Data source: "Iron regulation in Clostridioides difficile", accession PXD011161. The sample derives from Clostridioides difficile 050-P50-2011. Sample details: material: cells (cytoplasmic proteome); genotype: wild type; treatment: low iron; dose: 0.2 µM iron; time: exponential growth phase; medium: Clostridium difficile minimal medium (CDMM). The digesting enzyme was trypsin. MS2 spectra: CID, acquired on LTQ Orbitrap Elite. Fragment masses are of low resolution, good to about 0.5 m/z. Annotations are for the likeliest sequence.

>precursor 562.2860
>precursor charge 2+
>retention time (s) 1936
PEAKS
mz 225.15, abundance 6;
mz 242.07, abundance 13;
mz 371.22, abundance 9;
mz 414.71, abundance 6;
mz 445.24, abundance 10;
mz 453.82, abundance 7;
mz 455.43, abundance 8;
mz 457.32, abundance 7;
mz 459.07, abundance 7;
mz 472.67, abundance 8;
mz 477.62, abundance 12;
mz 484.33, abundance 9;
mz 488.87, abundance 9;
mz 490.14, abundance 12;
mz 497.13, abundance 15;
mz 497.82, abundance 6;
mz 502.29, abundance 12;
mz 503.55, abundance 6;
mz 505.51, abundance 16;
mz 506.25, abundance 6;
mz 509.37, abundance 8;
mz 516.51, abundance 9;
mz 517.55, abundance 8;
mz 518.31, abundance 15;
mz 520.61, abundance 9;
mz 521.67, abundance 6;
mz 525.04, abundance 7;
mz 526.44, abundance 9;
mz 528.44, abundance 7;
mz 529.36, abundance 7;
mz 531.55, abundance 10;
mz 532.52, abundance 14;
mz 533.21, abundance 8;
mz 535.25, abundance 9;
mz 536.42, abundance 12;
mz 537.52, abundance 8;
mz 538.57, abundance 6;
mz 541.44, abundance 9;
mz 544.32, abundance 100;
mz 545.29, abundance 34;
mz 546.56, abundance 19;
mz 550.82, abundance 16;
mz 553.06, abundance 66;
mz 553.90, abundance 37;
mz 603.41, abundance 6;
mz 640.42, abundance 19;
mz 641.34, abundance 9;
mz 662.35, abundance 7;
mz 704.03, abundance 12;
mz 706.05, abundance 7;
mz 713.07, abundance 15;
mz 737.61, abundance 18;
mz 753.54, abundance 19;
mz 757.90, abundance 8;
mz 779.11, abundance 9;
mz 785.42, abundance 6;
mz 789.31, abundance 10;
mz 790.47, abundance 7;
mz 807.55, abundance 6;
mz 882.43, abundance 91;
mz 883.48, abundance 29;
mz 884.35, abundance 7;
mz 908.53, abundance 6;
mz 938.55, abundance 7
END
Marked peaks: 882.43 -> y7, 553.06 -> p-H2O^2, 883.48 -> y7 isotope, 640.42 -> y5, 753.54 -> y6, 242.07 -> b2, 484.33 -> b4, 371.22 -> b3, 641.34 -> y5 isotope, 225.15 -> b2-NH3
Assignment: LQELYNSEK (near certain)
Modifications: none
Intensity explained: 29%
Bond coverage: 3 of 8
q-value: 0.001
Species: Clostridioides difficile
Observed mass: 1122.557 Da
Order taken from the database: L1-Q2, Y5-K9